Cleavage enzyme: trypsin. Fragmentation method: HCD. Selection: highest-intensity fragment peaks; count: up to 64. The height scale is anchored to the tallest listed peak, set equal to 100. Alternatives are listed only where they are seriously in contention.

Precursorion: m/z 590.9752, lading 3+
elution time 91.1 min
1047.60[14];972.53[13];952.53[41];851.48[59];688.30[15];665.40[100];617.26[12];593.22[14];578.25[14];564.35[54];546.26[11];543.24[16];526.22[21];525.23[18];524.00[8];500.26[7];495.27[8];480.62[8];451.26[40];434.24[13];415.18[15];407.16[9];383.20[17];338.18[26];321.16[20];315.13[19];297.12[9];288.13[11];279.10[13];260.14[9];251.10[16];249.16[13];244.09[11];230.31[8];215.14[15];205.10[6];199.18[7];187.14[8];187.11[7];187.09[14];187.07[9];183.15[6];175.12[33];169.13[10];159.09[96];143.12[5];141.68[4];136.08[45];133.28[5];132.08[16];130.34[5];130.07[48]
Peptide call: QDAIDYLTWTLLYR
Confidence: confident, 99%
Other possibilities: nothing close
Elemental formula: C83H123N19O24; Mass error: +2.8 ppm; Explained intensity: 73%; Cleavages seen: 10 of 13; Order not fixed by the main ion series: Q1-D2, I4-D5, Y6-L7
Fragment matches: Y immonium = 136.08, W immonium = 159.09, y1 = 175.12, int DA = 187.07, int LT-CO = 187.14, int LT = 215.14, b2 = 244.09, int DY-CO = 251.10, int TW-CO = 260.14, int DY = 279.10, int TW = 288.13, b3-H2O = 297.12, b3 = 315.13, y2-NH3 = 321.16, y2 = 338.18, int DAID = 415.18, y3-NH3 = 434.24, y3 = 451.26, b5-H2O = 525.23, b5-NH3 = 526.22, b5 = 543.24, y4 = 564.35, y5 = 665.40, b6-H2O = 688.30, y6 = 851.48, y7 = 952.53, y8-H2O = 1047.60